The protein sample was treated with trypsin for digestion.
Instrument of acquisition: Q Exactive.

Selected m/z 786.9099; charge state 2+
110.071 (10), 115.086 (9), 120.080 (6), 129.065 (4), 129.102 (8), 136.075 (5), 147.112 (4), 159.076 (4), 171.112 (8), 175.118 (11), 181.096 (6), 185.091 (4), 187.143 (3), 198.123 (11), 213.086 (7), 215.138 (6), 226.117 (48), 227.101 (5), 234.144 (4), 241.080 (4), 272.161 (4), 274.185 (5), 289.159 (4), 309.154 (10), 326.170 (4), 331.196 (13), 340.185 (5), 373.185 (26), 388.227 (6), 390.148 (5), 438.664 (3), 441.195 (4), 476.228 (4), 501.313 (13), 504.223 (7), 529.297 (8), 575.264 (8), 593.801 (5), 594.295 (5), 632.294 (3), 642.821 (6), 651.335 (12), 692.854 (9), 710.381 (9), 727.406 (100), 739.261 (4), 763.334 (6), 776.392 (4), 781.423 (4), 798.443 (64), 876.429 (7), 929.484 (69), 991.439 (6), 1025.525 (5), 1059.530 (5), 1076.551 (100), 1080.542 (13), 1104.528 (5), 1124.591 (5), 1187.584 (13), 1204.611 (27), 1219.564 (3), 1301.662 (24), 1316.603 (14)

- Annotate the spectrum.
  m/z 120.08: imm. F
m/z 159.08: int(GT)
m/z 171.11: b2
m/z 175.12: y1
m/z 198.12: int(PQ-CO)
m/z 226.12: int(PQ)
m/z 227.10: int(PE)
m/z 272.16: b3
m/z 289.16: y2
m/z 340.19: int(PEI)
m/z 373.19: int(PQF)
m/z 388.23: y3
m/z 501.31: y4
m/z 504.22: int(PQFM)
m/z 575.26: int(PQFMA)
m/z 593.80: y10-H2O^2+
m/z 594.30: y10-NH3^2+
m/z 642.82: y11-NH3^2+
m/z 651.34: y11^2+
m/z 692.85: y12-H2O^2+
m/z 710.38: y6-NH3
m/z 727.41: y6
m/z 781.42: y7-NH3
m/z 798.44: y7
m/z 929.48: y8
m/z 1059.53: y9-NH3
m/z 1076.55: y9
m/z 1187.58: y10-NH3
m/z 1204.61: y10
m/z 1301.66: y11

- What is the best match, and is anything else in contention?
  IGTPQFMAPEIVNR (very high, 99%)

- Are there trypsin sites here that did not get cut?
  No site was missed.